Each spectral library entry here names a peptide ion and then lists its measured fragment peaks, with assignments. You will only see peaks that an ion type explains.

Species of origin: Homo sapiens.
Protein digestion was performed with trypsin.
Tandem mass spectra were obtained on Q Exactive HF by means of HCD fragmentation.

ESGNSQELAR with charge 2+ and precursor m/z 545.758
84.045 : 200 "Imm-E-H2O";
86.097 : 251 "Imm-L/I";
101.071 : 122 "Imm-Q";
102.055 : 223 "a1";
158.092 : 152 "y1-NH3";
172.071 : 218 "GN internal";
175.119 : 1000 "y1";
189.085 : 160 "a2";
199.071 : 269 "b2-H2O";
229.127 : 111 "y2-NH3";
246.156 : 561 "y2";
259.103 : 103 "SGN internal";
359.240 : 441 "y3";
370.135 : 106 "b4-H2O";
457.164 : 177 "b5-H2O";
488.283 : 669 "y4";
599.312 : 165 "y5-NH3";
616.340 : 344 "y5";
703.371 : 641 "y6";
817.409 : 93 "y7";
874.436 : 313 "y8"
Probability: 99%